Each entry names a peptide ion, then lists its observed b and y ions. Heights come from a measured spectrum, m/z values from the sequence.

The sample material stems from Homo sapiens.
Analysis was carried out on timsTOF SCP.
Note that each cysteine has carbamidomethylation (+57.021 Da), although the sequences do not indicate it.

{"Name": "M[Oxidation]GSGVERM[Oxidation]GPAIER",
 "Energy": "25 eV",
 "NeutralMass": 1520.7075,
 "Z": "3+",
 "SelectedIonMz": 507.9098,
 "peaks": [[205.064, 663, "b2"], [292.096, 285, "b3"], [304.162, 820, "y2"], [321.682, 400, "y6(2+)"], [417.246, 542, "y3"], [440.686, 606, "b8(2+)"], [473.250, 535, "y8(2+)"], [488.283, 457, "y4"], [537.772, 699, "y9(2+)"], [585.336, 549, "y5"], [587.306, 414, "y10(2+)"], [615.817, 999, "y11(2+)"], [642.357, 264, "y6"], [659.333, 535, "y12(2+)"], [687.843, 514, "y13(2+)"], [789.392, 271, "y7"]]}

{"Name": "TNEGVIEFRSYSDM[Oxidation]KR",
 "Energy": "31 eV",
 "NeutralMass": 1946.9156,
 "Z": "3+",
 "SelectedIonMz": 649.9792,
 "peaks": [[216.098, 363, "b2"], [303.214, 348, "y2"], [345.140, 547, "b3"], [402.162, 204, "b4"], [450.249, 810, "y3"], [501.230, 229, "b5"], [529.756, 432, "y8(2+)"], [565.276, 253, "y4"], [603.290, 696, "y9(2+)"], [652.308, 50, "y5"], [667.812, 378, "y10(2+)"], [692.331, 224, "b12(2+)"], [724.354, 457, "y11(2+)"], [743.357, 94, "b7"], [773.888, 179, "y12(2+)"], [802.398, 999, "y13(2+)"], [866.920, 368, "y14(2+)"], [902.404, 50, "y7"], [1058.505, 194, "y8"]]}

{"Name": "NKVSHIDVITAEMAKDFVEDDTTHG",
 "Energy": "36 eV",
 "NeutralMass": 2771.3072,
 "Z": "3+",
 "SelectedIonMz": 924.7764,
 "peaks": [[314.146, 856, "y3"], [342.214, 975, "b3"], [415.194, 749, "y4"], [429.246, 250, "b4"], [554.311, 630, "b10(2+)"], [566.305, 452, "b5"], [654.351, 773, "b12(2+)"], [679.389, 725, "b6"], [755.390, 963, "b14(2+)"], [774.290, 725, "y7"], [794.416, 761, "b7"], [797.838, 999, "y14(2+)"], [833.357, 523, "y15(2+)"], [893.484, 452, "b8"], [950.485, 131, "b17(2+)"], [1000.019, 701, "b18(2+)"], [1020.427, 297, "y9"], [1179.568, 285, "b21(2+)"]]}

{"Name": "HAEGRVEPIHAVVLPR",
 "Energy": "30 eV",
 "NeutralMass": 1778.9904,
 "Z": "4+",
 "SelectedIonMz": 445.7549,
 "peaks": [[272.172, 720, "y2"], [276.138, 563, "b5(2+)"], [338.146, 365, "b3"], [385.256, 781, "y3"], [390.193, 507, "b7(2+)"], [396.248, 385, "y7(2+)"], [438.720, 603, "b8(2+)"], [484.324, 999, "y4"], [495.262, 756, "b9(2+)"], [551.268, 101, "b5"], [583.393, 46, "y5"], [599.310, 117, "b11(2+)"], [654.430, 122, "y6"], [779.379, 335, "b7"], [791.489, 385, "y7"], [876.432, 188, "b8"], [989.516, 203, "b9"]]}

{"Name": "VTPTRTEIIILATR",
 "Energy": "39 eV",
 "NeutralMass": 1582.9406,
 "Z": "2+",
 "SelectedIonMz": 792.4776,
 "peaks": [[347.204, 999, "y3"], [399.224, 587, "b4"], [460.288, 599, "y4"], [573.372, 412, "y5"], [686.456, 337, "y6"], [785.415, 624, "b7"], [799.540, 587, "y7"], [898.499, 487, "b8"], [928.583, 849, "y8"], [1011.583, 225, "b9"], [1185.731, 450, "y10"]]}